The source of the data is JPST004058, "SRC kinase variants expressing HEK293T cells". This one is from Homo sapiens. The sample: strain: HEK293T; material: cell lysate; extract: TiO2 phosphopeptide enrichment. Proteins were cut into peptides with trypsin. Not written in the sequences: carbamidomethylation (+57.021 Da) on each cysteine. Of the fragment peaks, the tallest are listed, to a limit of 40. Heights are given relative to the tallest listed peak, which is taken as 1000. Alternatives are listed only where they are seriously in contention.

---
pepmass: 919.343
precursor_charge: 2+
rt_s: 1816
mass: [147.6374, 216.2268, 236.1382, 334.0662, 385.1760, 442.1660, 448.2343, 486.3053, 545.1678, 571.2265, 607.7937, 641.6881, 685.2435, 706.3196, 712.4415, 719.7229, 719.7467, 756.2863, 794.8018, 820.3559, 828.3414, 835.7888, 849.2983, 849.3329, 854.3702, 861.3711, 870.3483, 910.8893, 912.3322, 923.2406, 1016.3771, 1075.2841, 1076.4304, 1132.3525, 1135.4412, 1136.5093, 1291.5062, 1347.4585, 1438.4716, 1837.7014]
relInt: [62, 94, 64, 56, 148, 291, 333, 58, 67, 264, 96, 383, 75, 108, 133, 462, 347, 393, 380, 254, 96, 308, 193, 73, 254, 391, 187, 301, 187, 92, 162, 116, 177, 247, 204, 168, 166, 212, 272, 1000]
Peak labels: y(3) (448.2343), y(5) (706.3196), y(10) (1347.4585), b(9) (1132.3525), y(12)-H3PO4²⁺ (756.2863), prec-H3PO4²⁺ (870.3483)
Best candidate: EVDFDS[+79.9663]DPM[+15.9949]EECLR - 90%
Molecular formula: C71H109N18O33PS2; Share of listed intensity explained: 17%; Neutral mass: 1836.671 Da; Order not fixed by the main ion series: E1-F4, D5-M9, C12-R14